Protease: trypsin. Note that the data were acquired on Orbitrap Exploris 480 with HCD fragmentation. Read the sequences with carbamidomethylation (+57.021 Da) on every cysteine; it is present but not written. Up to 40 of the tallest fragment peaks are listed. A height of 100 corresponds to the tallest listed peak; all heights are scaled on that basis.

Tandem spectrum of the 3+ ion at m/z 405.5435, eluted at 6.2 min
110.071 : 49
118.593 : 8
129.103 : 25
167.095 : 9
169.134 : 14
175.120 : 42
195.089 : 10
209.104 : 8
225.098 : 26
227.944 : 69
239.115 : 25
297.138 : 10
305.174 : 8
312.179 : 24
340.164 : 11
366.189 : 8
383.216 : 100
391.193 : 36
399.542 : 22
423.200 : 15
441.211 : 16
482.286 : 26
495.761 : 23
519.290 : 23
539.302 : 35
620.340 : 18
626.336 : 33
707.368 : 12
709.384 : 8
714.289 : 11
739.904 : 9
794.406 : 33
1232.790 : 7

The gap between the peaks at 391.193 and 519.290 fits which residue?
Gap: 128.097 | Match: lysine (K) | Residue mass: 128.095

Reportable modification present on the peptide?
None to report.

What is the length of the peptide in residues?
Length: 11 residues.

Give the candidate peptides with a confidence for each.
HSPVSSTKSER
Posterior probability: 99%

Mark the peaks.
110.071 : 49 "H immonium"
118.593 : 8 "?"
129.103 : 25 "?"
167.095 : 9 "?"
169.134 : 14 "?"
175.120 : 42 "y1"
195.089 : 10 "?"
209.104 : 8 "?"
225.098 : 26 "b2"
227.944 : 69 "?"
239.115 : 25 "?"
297.138 : 10 "?"
305.174 : 8 "?"
312.179 : 24 "?"
340.164 : 11 "?"
366.189 : 8 "?"
383.216 : 100 "?"
391.193 : 36 "y3"
399.542 : 22 "p-H2O³⁺"
423.200 : 15 "?"
441.211 : 16 "?"
482.286 : 26 "?"
495.761 : 23 "y9²⁺"
519.290 : 23 "y4"
539.302 : 35 "?"
620.340 : 18 "y5"
626.336 : 33 "?"
707.368 : 12 "y6"
709.384 : 8 "?"
714.289 : 11 "?"
739.904 : 9 "?"
794.406 : 33 "y7"
1232.790 : 7 "?"
Another precursor seems to contribute: THTTM(+15.99)SGVAHR (3+), giving b2 239.115, y2 312.179, b3 340.164, y3 383.216, b4 441.211, y4 482.286, y5 539.302, y6 626.336